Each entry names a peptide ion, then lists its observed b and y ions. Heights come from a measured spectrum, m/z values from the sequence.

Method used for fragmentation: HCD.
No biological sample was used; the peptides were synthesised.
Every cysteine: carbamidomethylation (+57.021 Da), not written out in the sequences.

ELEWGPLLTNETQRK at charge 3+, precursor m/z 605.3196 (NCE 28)
-----
(216.140,30) [y3^2+]
(243.134,100) [b2]
(372.177,50) [b3]
(438.730,50) [y7^2+]
(495.272,70) [y8^2+]
(532.320,20) [y4]
(551.814,30) [y9^2+]
(600.341,390) [y10^2+]
(628.852,1000) [y11^2+]
(661.363,20) [y5]
(721.891,480) [y12^2+]
(775.406,40) [y6]
(786.412,220) [y13^2+]
(876.453,90) [y7]
(989.537,40) [y8]
-----

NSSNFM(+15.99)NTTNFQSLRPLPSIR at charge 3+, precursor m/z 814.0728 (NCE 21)
-----
(202.082,143) [b2]
(682.425,1000) [y6]
(764.933,143) [y13^2+]
(872.479,286) [y15^2+]
(945.996,428) [y16^2+]
(1019.531,286) [y17^2+]
(1076.552,143) [y18^2+]
-----

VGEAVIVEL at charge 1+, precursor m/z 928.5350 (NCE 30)
-----
(157.097,50) [b2]
(261.145,70) [y2]
(286.140,200) [b3]
(357.177,1000) [b4]
(360.213,50) [y3]
(456.245,860) [b5]
(473.297,30) [y4]
(569.329,520) [b6]
(668.398,110) [b7]
(797.440,40) [b8]
-----

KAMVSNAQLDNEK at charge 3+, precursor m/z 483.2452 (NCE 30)
-----
(147.113,140) [y1]
(200.139,10) [b2]
(259.144,10) [b5^2+]
(276.155,110) [y2]
(309.658,60) [y5^2+]
(316.165,40) [b6^2+]
(331.180,10) [b3]
(351.684,30) [b7^2+]
(373.688,20) [y6^2+]
(390.198,230) [y3]
(430.248,10) [b4]
(505.225,640) [y4]
(618.309,1000) [y5]
(631.323,350) [b6]
(702.360,290) [b7]
(746.368,320) [y6]
(817.405,120) [y7]
(830.419,130) [b8]
-----

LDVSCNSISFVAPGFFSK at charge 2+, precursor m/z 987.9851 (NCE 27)
-----
(147.113,20) [y1]
(229.118,60) [b2]
(234.145,60) [y2]
(328.187,60) [b3]
(381.213,120) [y3]
(415.219,50) [b4]
(528.282,30) [y4]
(575.249,30) [b5]
(585.303,40) [y5]
(682.356,1000) [y6]
(689.292,40) [b6]
(753.393,590) [y7]
(776.324,80) [b7]
(852.461,150) [y8]
(889.408,40) [b8]
(976.440,20) [b9]
(999.530,160) [y9]
(1086.562,480) [y10]
(1123.509,20) [b10]
(1199.646,130) [y11]
(1222.577,40) [b11]
(1286.678,110) [y12]
(1293.614,40) [b12]
(1400.721,100) [y13]
(1560.752,50) [y14]
(1647.784,50) [y15]
-----

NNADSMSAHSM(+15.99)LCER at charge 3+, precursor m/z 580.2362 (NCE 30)
-----
(175.119,220) [y1]
(229.093,680) [b2]
(300.130,180) [b3]
(464.192,130) [y3]
(474.705,350) [y7^2+]
(510.223,160) [y8^2+]
(553.740,670) [y9^2+]
(577.276,60) [y4]
(619.260,390) [y10^2+]
(662.776,900) [y11^2+]
(720.289,1000) [y12^2+]
(724.312,330) [y5]
(755.808,800) [y13^2+]
(811.344,450) [y6]
(812.829,70) [y14^2+]
(948.403,280) [y7]
(1106.472,60) [y9]
-----

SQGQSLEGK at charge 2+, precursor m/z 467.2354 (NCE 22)
-----
(147.113,30) [y1]
(204.134,100) [y2]
(216.098,490) [b2]
(273.119,40) [b3]
(333.177,60) [y3]
(401.178,30) [b4]
(423.719,70) [y8^2+]
(446.261,30) [y4]
(533.293,100) [y5]
(661.352,60) [y6]
(718.373,1000) [y7]
(730.337,30) [b7]
-----

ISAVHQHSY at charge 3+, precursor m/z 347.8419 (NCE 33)
-----
(182.081,939) [y1]
(269.113,817) [y2]
(336.148,732) [y5^2+]
(385.683,183) [y6^2+]
(406.172,1000) [y3]
(464.717,122) [y8^2+]
(534.231,219) [y4]
(671.290,610) [y5]
(770.358,183) [y6]
-----

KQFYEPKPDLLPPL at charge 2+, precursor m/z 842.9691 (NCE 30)
-----
(229.155,220) [y2]
(257.161,20) [b2]
(326.207,1000) [y3]
(404.229,20) [b3]
(567.285,20) [b9^2+]
(680.369,10) [b11^2+]
(696.335,70) [b5]
(714.892,40) [y12^2+]
(728.895,50) [b12^2+]
(777.422,10) [b13^2+]
(921.483,20) [b7]
(989.603,30) [y9]
(1246.647,20) [b10]
(1359.731,220) [b11]
-----

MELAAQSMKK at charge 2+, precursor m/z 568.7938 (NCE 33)
-----
(147.113,140) [y1]
(261.090,1000) [b2]
(275.208,90) [y2]
(346.692,30) [y6^2+]
(374.174,240) [b3]
(382.210,40) [y7^2+]
(406.248,40) [y3]
(438.752,250) [y8^2+]
(445.212,50) [b4]
(493.280,130) [y4]
(503.273,50) [y9^2+]
(516.249,20) [b5]
(621.339,110) [y5]
(692.376,430) [y6]
(763.413,650) [y7]
(876.497,760) [y8]
(1005.540,200) [y9]
-----